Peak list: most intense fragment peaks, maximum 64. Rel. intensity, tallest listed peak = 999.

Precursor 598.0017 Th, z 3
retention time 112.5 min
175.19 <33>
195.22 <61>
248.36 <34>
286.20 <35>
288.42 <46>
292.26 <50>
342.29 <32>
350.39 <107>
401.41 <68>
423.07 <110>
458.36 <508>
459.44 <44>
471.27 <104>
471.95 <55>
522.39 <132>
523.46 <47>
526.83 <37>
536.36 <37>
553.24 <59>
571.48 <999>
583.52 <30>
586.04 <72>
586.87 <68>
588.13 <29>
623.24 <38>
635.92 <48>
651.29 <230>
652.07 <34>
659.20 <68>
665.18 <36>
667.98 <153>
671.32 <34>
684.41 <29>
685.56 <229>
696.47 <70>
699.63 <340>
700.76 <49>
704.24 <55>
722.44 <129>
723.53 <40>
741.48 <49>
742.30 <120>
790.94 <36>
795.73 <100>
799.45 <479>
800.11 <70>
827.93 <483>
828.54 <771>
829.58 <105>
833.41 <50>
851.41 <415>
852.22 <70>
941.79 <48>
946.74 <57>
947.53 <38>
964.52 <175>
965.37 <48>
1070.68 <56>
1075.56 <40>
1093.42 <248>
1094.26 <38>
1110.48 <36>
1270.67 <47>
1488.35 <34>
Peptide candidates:
1. HGDIVEAEIEKIGILR (99%)
Mods: none
Chemical formula: C79H134N22O25
Theoretical neutral mass: 1790.9890 Da
Error: -3.2 ppm
Share of listed intensity explained: 85%
Bonds covered: 15 of 15
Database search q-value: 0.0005
Protein: FAA hydrolase family protein (CPZ25_011075, A0A4P9C8E9)
Residues: 278-293
Measured neutral mass: 1790.983 Da
Peaks accounted for: 175.19 = y1, 288.42 = y2, 401.41 = y3, 458.36 = y4, 571.48 = y5, 286.20 = y5²⁺, 699.63 = y6, 350.39 = y6²⁺, 828.54 = y7, 941.79 = y8, 471.27 = y8²⁺, 1070.68 = y9, 1270.67 = y11, 635.92 = y11²⁺, 685.56 = y12²⁺, 742.30 = y13²⁺, 799.45 = y14²⁺, 827.93 = y15²⁺, 195.22 = b2, 423.07 = b4, 522.39 = b5, 651.29 = b6, 722.44 = b7, 851.41 = b8, 964.52 = b9, 1093.42 = b10, 667.98 = b12²⁺, 696.47 = b13²⁺, 292.26 = b3-H2O, 833.41 = b8-H2O, 1075.56 = b10-H2O, 459.44 = y4 M+1, 523.46 = b5 M+1, 700.76 = y6 M+1, 723.53 = b7 M+1, 829.58 = y7 M+1, 852.22 = b8 M+1, 965.37 = b9 M+1, 1094.26 = b10 M+1

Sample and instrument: Sample from Eubacterium maltosivorans. Sample details: material: cells; time: late exponential phase. Digested with trypsin. Fragmentation: CID; instrument: LTQ Orbitrap. Fragment tolerance: 0.5 m/z.